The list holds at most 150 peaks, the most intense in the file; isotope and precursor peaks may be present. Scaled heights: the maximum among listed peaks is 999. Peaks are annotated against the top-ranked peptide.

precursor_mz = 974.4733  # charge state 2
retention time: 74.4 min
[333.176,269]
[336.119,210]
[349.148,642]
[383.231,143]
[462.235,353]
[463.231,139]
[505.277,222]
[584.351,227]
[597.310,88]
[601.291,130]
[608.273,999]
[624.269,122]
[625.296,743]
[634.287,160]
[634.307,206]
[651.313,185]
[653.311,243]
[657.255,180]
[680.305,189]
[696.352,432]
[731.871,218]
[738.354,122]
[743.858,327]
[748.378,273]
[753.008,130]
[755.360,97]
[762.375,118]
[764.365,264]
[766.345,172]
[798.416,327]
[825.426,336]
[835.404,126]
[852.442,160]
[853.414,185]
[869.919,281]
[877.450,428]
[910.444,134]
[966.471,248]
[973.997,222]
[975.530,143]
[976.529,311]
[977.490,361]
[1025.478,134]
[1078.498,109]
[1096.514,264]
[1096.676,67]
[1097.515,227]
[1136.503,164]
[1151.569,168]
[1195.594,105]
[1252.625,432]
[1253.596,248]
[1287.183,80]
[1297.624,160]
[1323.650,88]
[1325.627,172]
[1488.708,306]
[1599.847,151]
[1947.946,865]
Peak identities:
y3 333.18
y6 634.31
y8 910.44
y9 1025.48
y10 1096.51
y11 1195.59
y12 1252.63
y13 1323.65
y14^2 743.86
b3 349.15
b4 462.24
b5 625.30
b11 1151.57
y10-18 1078.50
y13-18^2 653.31
b5-17 608.27
b8-17 835.40
b12-17 1297.62
y10 13C 1097.52
Best match: ANYLYAGVADLYAETGEK [0.99]
Mods: none
Molecular formula: C88H130N20O30
Mass error: +3.0 ppm
Cleavages seen: 11 of 17
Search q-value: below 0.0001
Neutral mass: 1946.932 Da
Order not shown by the fragments: A1-Y3, A13-T15, G16-K18

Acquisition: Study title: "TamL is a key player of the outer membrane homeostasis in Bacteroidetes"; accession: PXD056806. The sample material stems from Flavobacterium johnsoniae. Recorded for this sample: medium: CYE medium. Proteolytic enzyme: trypsin. Which instrument? timsTOF Pro.